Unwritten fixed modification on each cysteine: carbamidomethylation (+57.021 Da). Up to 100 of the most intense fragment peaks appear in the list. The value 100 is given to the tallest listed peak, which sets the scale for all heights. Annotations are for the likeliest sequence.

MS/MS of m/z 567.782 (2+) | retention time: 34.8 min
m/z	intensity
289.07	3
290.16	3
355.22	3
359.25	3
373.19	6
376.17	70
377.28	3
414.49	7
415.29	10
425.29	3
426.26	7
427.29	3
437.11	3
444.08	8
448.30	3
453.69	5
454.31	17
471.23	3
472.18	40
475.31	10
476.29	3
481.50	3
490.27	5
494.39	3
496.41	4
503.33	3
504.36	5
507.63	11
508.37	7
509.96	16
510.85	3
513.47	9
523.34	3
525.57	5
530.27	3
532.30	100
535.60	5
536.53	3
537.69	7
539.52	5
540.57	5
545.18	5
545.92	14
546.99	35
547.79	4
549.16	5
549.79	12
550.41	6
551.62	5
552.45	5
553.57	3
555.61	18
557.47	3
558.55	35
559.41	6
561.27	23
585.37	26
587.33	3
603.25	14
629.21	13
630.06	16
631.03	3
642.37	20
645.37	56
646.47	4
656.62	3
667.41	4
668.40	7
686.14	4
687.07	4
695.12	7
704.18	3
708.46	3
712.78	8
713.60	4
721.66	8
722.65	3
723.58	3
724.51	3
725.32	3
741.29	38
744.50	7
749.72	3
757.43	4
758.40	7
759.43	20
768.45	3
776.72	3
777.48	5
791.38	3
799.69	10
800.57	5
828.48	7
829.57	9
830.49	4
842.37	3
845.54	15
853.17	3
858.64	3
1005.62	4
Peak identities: y3 = 376.17, y4 = 475.31, y5 = 532.30, y6 = 645.37, y7 = 744.50, y8 = 845.54, y9 = 1005.62, b2 = 290.16, b4 = 490.27, b5 = 603.25, b7 = 759.43, b4-H2O = 472.18, b5-H2O = 585.37, b6-H2O = 642.37, b7-H2O = 741.29, precursor-H2O 2+ = 558.55, y3 M+1 = 377.28, y4 M+1 = 476.29, y6 M+1 = 646.47
Assignment: ECTVIGVSNR
Match probability: 0.99
Other contenders: none
Modifications: only the fixed ones; Molecular formula: C45H79N15O17S; Explained intensity: 49%; Bond coverage: 7 of 9; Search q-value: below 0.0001; Source protein: Transcriptional regulator MraZ (mraZ, A6QG78); Location: 102-111; Order not shown by the fragments: S8-R10

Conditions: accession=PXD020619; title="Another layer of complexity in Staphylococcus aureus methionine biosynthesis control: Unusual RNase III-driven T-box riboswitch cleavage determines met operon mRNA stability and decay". Organism(s): Staphylococcus aureus subsp. aureus str. Newman. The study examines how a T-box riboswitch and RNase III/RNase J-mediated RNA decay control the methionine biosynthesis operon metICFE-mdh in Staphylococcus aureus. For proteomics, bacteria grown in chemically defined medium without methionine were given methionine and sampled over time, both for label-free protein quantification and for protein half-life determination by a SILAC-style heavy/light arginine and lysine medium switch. Conditions of this sample: strain: Newman; material: cells; medium: chemically defined medium without methionine; treatment: methionine addition after methionine deprivation; dose: 10 mM methionine; time: 60 min after methionine addition; method: Orbitrap Elite, label-free. enzyme=trypsin. The technique used to fragment the peptides was CID. Fragment tolerance: 0.5 m/z.